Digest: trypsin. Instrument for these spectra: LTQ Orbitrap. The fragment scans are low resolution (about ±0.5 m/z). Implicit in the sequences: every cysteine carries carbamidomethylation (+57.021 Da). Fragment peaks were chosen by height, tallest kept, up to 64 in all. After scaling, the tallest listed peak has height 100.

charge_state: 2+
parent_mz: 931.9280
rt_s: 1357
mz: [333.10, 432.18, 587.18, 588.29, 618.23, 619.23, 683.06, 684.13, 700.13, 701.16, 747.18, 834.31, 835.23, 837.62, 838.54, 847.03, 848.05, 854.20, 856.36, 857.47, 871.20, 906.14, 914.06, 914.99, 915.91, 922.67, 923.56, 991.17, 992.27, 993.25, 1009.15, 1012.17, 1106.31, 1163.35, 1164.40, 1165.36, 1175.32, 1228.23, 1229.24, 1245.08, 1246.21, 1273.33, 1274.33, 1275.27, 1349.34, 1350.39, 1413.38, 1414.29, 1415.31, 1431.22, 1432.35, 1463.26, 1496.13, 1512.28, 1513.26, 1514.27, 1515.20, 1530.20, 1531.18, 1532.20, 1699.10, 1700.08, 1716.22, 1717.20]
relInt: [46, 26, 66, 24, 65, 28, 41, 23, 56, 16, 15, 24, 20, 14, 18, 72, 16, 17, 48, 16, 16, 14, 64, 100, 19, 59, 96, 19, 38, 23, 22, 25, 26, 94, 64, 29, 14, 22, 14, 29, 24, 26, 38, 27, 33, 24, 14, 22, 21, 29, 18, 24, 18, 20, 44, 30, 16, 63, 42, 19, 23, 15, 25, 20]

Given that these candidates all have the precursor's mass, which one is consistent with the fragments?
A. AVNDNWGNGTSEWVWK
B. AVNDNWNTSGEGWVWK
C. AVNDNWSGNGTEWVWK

A, namely AVNDNWGNGTSEWVWK.

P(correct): 99%
Peak identities:
y2: 333.10
y3: 432.18
y4: 618.23
y5: 747.18
y6: 834.31
y8: 992.27
y9: 1106.31
y10: 1163.35
y11: 1349.34
y12: 1463.26
y14++: 847.03
b6: 700.13
b8: 871.20
b12: 1245.08
b13: 1431.22
b6-NH3: 683.06
b8-NH3: 854.20
b10-NH3: 1012.17
b12-NH3: 1228.23
b13-H2O: 1413.38
b13-NH3: 1414.29
parent-H2O++: 922.67
parent-NH3++: 923.56
y4 iso1: 619.23
b6-NH3 iso1: 684.13
b6 iso1: 701.16
y8 iso1: 993.25
y10 iso1: 1164.40
b12-NH3 iso1: 1229.24
b12 iso1: 1246.21
y11 iso1: 1350.39
b13-NH3 iso1: 1415.31
b13 iso1: 1432.35